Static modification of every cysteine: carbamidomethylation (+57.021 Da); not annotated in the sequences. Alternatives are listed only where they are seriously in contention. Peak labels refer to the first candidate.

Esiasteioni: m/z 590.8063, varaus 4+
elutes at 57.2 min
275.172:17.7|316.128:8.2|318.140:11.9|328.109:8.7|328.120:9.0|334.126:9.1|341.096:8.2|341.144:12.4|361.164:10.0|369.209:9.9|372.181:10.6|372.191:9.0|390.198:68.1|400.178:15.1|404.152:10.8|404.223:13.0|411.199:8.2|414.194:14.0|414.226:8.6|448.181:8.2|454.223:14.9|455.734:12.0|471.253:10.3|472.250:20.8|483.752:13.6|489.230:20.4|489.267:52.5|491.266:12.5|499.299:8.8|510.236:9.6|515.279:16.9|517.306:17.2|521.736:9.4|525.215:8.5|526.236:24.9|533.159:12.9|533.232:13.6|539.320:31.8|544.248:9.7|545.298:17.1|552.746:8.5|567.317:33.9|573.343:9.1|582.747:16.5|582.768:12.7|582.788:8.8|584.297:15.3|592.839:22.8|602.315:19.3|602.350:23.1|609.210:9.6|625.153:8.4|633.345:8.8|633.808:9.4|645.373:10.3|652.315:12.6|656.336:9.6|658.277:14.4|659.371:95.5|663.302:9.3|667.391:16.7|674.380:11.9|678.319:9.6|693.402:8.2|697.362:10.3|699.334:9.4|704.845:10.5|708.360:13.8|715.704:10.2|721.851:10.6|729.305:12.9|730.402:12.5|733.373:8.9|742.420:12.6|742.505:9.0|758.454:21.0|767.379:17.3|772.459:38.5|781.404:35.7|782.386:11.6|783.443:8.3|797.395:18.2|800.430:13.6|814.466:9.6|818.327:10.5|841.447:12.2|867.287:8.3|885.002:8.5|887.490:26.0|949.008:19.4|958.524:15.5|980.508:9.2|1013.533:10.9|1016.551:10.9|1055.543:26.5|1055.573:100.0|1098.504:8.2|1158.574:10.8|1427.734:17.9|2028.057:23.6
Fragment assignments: 275.172 y3+, 390.198 y4+, 489.267 y5+, 602.350 y6+, 659.371 y7+, 772.459 y8+, 958.524 y10+, 1055.573 y11+, 800.430 y16++, 2028.057 y20+, 448.181 b4+, 372.191 y4-H2O+, 471.253 y5-H2O+, 316.128 b3-NH3+, 372.181 b7-H2O++, 721.851 b14-NH3++, 567.317 internal PGEIGI
Possible peptides: {"FANDQGKDTSLKPGEIGIVDGAK": "99%"}
Formula: C102H166N28O36
Cleavages seen: 11 of 22
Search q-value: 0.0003
Protein: Sulfide:quinone oxidoreductase, mitochondrial (hmt2, O94284)

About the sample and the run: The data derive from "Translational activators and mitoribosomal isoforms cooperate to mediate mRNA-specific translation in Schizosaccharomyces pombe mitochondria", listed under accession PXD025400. Sample organism: Schizosaccharomyces pombe 927. The study identifies translational activators (Cbp7, Cbp8) and partners controlling Cytb and Cox1 synthesis in fission yeast mitochondria. cMyc-tagged Cbp7, Mrh5 and Ppr4 were immunoprecipitated from mitochondrial extracts, with an untagged wild type as control, and co-purifying proteins were identified by LC-MS/MS. Recorded for this sample: material: mitochondria; extract: anti-cMyc immunoprecipitate. Enzyme: trypsin. Spectra were acquired on timsTOF Pro.